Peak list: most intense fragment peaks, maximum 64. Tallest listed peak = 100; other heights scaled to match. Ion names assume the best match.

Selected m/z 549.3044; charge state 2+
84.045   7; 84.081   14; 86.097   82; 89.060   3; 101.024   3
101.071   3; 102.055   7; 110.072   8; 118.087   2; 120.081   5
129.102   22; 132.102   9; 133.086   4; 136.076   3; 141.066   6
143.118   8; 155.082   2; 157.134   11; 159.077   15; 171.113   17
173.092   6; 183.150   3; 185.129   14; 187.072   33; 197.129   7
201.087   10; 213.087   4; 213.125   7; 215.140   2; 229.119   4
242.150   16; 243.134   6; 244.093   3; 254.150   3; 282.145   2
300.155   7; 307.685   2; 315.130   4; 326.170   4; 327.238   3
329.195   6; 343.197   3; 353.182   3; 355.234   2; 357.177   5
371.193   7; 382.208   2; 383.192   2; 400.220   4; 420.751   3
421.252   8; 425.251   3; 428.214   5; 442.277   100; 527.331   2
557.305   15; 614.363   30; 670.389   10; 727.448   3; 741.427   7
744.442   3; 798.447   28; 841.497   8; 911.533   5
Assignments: 132.102 -> y1 +L, 442.277 -> y4 +PGR, 557.305 -> y5 +D, 670.389 -> y6 +I, 741.427 -> y7 +A, 798.447 -> y8 +G, 911.533 -> y9 +L, 187.072 -> b2 +GE, 300.155 -> b3 +L, 357.177 -> b4 +G, 428.214 -> b5 +A, 425.251 -> y4-NH3, 282.145 -> b3-H2O, 159.077 -> a2, 400.220 -> a5, 143.118 -> LG-CO internal, 155.082 -> PG internal, 157.134 -> AI-CO internal, 171.113 -> LG internal, 185.129 -> AI internal, 213.087 -> DP internal, 215.140 -> EL-CO internal, 229.119 -> ID internal, 242.150 -> LGA internal, 243.134 -> EL internal, 326.170 -> IDP internal, 355.234 -> LGAI internal, 371.193 -> ELGA internal, 383.192 -> IDPG internal, 84.045 -> imm(E-H2O), 86.097 -> imm(L/I), 102.055 -> imm(E)
Sequence: GELGAIDPGRL (confident, 99%)
Chemical formula: C47H80N14O16 | Calculated mass: 1096.5877 Da | Mass error: +6.0 ppm | Explained intensity: 70% | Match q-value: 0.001 | Protein's organism: Homo sapiens | Measured neutral mass: 1096.594 Da | Residues whose order the peaks leave open: G1-E2, P8-R10

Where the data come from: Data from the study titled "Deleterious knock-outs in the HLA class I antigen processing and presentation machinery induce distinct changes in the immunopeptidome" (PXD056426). Sample organism: Homo sapiens. No protease step here; the peptides were measured undigested. Precursors were fragmented using HCD; instrument: Q Exactive HF.